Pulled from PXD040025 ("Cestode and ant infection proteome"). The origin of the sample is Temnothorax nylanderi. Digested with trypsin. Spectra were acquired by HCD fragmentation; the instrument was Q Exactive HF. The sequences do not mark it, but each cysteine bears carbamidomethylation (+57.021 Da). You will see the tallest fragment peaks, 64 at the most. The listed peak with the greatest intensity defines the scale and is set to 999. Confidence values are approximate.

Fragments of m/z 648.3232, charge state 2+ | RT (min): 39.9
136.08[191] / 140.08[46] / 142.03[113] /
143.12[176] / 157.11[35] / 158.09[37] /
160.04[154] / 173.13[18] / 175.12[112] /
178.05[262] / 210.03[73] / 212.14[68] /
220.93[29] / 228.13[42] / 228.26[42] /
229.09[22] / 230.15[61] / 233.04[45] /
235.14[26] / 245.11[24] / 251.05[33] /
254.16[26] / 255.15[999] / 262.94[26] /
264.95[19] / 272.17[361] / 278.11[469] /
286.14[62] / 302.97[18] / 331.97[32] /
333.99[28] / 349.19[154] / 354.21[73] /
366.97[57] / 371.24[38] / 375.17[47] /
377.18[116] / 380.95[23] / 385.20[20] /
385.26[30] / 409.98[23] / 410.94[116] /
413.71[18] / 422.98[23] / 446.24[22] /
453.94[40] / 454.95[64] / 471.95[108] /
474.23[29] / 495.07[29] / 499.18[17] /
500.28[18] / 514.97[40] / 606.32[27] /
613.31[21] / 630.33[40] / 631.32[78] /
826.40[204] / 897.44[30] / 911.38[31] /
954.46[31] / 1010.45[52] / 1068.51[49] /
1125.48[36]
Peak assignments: 175.12 y1 | 272.17 y2 | 385.26 y3 | 500.28 y4 | 826.40 y7 | 413.71 y7++ | 897.44 y8 | 954.46 y9 | 1068.51 y10 | 228.13 b2 | 911.38 b9 | 157.11 y1-H2O | 158.09 y1-NH3 | 254.16 y2-H2O | 255.15 y2-NH3
Leading candidate: INNGAPNDDLPR (99%)
Mods: none
Monoisotopic mass: 1294.6266 Da
Matched intensity: 38%
Backbone bonds with an ion: 8 of 11
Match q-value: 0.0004
Order not fixed by the main ion series: I1-N2, P6-D8